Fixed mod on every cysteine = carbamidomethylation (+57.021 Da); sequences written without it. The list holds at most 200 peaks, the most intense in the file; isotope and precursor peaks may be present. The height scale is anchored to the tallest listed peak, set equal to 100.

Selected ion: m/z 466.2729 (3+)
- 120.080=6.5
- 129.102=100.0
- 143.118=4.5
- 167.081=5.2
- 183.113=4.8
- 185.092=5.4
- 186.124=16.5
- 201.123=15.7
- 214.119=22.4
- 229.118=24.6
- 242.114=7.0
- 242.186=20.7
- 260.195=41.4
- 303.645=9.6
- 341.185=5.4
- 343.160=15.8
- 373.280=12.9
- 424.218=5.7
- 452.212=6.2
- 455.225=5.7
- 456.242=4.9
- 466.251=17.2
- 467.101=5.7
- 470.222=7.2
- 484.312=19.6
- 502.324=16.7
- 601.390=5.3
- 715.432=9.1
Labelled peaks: 260.195 = y2+, 373.280 = y3+, 502.324 = y4+, 601.390 = y5+, 715.432 = y6+, 229.118 = b2+, 242.186 = y2-H2O+, 484.312 = y4-H2O+, 201.123 = a2+, 242.114 = PSG internal, 343.160 = NVE internal, 455.225 = PSGVN internal, 456.242 = NVEI internal
Hits:
- LDLPSGVNVEIKL (0.99)
Monoisotopic mass: 1395.7973 Da | Precursor mass error: -0.3 ppm | Intensity explained: 47% | Cleavages seen: 6 of 12 | Protein's organism: Streptococcus mutans

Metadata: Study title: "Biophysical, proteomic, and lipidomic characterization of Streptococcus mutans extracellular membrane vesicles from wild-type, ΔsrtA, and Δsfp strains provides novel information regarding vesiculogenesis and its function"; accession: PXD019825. Sample from Streptococcus mutans serotype C. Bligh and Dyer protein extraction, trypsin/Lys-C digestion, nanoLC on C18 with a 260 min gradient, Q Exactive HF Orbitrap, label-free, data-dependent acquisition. Conditions of this sample: material: cytoplasmic membrane; medium: Terleckyj defined medium; genotype: srtA deletion. Digestion: trypsin. Mass spectrometer: Q Exactive HF.